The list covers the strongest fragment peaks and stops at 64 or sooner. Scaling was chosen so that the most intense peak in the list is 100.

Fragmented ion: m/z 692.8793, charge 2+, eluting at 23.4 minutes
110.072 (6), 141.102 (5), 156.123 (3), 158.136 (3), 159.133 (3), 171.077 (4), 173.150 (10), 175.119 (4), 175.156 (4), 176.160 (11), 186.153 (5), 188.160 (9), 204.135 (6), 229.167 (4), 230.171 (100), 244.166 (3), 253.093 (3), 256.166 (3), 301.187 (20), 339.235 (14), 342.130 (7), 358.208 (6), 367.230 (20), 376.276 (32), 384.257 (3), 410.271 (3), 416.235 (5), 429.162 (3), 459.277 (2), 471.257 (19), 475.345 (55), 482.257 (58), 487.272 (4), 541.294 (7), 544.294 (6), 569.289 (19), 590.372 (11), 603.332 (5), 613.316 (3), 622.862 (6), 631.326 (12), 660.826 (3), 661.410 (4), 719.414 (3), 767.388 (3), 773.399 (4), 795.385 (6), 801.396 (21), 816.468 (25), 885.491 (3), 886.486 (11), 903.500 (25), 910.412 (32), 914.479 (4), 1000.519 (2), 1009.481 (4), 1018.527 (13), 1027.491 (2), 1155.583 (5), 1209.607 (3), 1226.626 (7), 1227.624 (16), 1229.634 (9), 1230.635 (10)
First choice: (+229.16)-HDSPEDVK(+229.16)
P(correct): 0.99
Alternative assignments: n/a
Mods: a TMT 6/10/11-plex tag on the N-terminus and a TMT 6/10/11-plex tag on K8
Calculated monoisotopic mass: 1383.7400 Da
Precursor mass error: +2.9 ppm
Matched intensity: 62%
Backbone bonds with an ion: 7 of 7
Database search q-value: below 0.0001
Protein's organism: Mus musculus
Neutral mass: 1383.744 Da
Peak annotations: 376.276 y1, 475.345 y2, 590.372 y3, 719.414 y4, 816.468 y5, 903.500 y6, 1018.527 y7, 367.230 b1, 482.257 b2, 569.289 b3, 795.385 b5, 910.412 b6, 1009.481 b7, 885.491 y6-H2O, 1000.519 y7-H2O, 339.235 a1, 541.294 a3, 767.388 a5, 342.130 internal PED, 429.162 internal DSPE, 110.072 imm H, 230.171 tag ion

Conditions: The analysed material came from Mus musculus. The sample: material: skeletal muscle. The proteins had been digested by trypsin. The mass spectrometer was Q Exactive HF.